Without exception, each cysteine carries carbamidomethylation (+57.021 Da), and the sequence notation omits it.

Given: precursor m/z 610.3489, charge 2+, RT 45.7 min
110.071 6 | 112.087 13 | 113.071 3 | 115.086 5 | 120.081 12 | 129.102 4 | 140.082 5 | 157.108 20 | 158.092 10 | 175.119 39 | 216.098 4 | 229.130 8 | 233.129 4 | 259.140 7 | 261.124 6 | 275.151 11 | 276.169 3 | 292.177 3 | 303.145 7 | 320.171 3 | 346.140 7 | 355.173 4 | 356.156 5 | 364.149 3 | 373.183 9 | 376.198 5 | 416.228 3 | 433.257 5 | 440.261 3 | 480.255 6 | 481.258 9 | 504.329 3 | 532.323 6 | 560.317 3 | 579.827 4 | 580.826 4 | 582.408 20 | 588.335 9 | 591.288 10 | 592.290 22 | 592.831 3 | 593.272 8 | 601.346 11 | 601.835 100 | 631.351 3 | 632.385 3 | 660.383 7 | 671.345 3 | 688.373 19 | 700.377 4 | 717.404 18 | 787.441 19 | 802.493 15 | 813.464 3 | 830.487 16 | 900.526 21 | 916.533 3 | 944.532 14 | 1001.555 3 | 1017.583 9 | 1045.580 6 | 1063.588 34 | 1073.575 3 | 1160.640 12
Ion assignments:
* 112.087 = imm. R-NH3
* 157.108 = y1-H2O
* 158.092 = y1-NH3
* 175.119 = y1
* 216.098 = int NT
* 259.140 = y2-NH3
* 276.169 = y2
* 292.177 = a2
* 303.145 = b2-NH3
* 320.171 = b2
* 373.183 = y3-NH3
* 416.228 = b3-NH3
* 433.257 = b3
* 504.329 = a4
* 532.323 = b4
* 560.317 = y5
* 601.346 = parent-H2O++
* 601.835 = parent-NH3++
* 631.351 = y6
* 632.385 = a6
* 660.383 = b6
* 671.345 = y7-NH3
* 688.373 = y7
* 700.377 = b7-NH3
* 717.404 = b7
* 787.441 = y8
* 802.493 = a8
* 813.464 = b8-NH3
* 830.487 = b8
* 900.526 = y9
* 916.533 = a9
* 944.532 = b9
* 1017.583 = a10
* 1045.580 = b10
* 1063.588 = y10
Proposed peptides:
1. RYIVGAGINTR [confident, 99%]
Modified residues: none
Elemental formula: C53H90N18O15
Bonds covered: 10 of 10
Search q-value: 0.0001
Source protein: IMP dehydrogenase (GQ588_07960, A0A857DIY5)
Protein positions: 231-241
Organism: Dehalobacter restrictus
Stretches of unproven order: none

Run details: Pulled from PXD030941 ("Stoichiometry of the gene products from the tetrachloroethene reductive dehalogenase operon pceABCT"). Sample origin: Dehalobacter restrictus. Cell-free extracts and soluble and membrane fractions from cultures grown on H2 with tetrachloroethene were analysed by discovery shotgun proteomics. These runs guided peptide selection for a targeted, heavy-peptide quantification. Proteolysis was carried out with trypsin. Instrument: Orbitrap Exploris 480 (fragmentation by HCD).